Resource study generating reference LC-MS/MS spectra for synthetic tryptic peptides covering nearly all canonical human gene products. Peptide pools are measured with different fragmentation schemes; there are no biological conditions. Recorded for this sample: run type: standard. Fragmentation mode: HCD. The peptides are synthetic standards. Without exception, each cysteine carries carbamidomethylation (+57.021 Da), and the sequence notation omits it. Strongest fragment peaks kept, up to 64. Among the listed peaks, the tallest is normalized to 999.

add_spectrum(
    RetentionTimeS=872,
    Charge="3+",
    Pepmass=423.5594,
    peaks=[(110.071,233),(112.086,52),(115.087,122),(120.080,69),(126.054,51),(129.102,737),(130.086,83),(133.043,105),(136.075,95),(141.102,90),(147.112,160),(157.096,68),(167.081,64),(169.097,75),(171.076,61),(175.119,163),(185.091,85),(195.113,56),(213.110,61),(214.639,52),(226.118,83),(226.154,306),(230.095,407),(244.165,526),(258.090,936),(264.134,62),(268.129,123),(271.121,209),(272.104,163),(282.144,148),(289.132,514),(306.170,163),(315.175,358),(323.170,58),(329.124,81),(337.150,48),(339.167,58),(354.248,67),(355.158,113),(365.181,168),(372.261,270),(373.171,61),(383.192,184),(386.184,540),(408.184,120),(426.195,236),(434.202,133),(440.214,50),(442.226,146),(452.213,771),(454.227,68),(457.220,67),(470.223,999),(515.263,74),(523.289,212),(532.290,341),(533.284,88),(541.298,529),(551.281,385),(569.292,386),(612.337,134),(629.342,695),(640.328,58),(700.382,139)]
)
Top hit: PPSTSVAPCKPK (99%)
Molecular formula: C55H93N15O17S | Monoisotopic mass: 1267.6595 Da | Precursor mass error: -2.4 ppm | Intensity explained: 78% | Cleavages seen: 10 of 11 | Precursor neutral mass: 1267.656 Da | Stretches of unproven order: none
What each peak is:
129.102 y1-H2O
130.086 y1-NH3
133.043 imm(C(cam))
141.102 int AP-CO
147.112 y1
157.096 int PS-CO
167.081 int PS-H2O
169.097 int AP
185.091 int PS
195.113 b2
226.154 y2-H2O
230.095 int PC-CO
244.165 y2
258.090 int PC
264.134 b3-H2O
282.144 b3
289.132 int CK
315.175 y5++
354.248 y3-H2O
365.181 b4-H2O
372.261 y3
373.171 int PSTS
383.192 b4
386.184 int PCK
442.226 a5
452.213 b5-H2O
457.220 int APCK
470.223 b5
515.263 y4-NH3
532.290 y4
541.298 a6
551.281 b6-H2O
569.292 b6
612.337 a7
629.342 y5
640.328 b7
700.382 y6